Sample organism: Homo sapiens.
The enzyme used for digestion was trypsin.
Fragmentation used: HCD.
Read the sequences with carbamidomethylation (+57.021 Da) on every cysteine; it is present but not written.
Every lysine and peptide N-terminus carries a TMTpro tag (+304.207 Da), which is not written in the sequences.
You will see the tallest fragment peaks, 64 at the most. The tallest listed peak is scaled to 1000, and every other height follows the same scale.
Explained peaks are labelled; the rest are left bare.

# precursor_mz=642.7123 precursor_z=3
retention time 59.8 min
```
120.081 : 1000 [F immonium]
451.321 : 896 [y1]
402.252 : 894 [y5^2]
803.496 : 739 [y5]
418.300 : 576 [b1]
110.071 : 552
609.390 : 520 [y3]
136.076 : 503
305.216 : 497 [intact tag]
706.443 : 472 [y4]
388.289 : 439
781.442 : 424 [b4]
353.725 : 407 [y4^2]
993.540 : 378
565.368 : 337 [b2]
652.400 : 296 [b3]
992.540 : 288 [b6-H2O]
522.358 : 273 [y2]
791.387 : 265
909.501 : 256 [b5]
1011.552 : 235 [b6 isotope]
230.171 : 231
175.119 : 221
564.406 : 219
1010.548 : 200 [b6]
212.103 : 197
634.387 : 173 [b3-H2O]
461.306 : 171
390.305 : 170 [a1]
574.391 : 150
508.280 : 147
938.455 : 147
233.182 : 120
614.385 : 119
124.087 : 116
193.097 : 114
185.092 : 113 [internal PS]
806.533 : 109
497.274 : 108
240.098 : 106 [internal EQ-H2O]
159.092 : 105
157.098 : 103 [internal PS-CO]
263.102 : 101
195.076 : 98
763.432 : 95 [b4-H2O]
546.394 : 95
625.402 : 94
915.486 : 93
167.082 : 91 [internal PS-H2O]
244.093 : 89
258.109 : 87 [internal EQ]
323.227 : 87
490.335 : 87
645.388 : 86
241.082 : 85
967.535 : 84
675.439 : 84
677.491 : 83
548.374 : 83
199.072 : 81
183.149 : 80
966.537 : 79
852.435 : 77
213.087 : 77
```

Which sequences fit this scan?
IFSEQTIPPSAK - high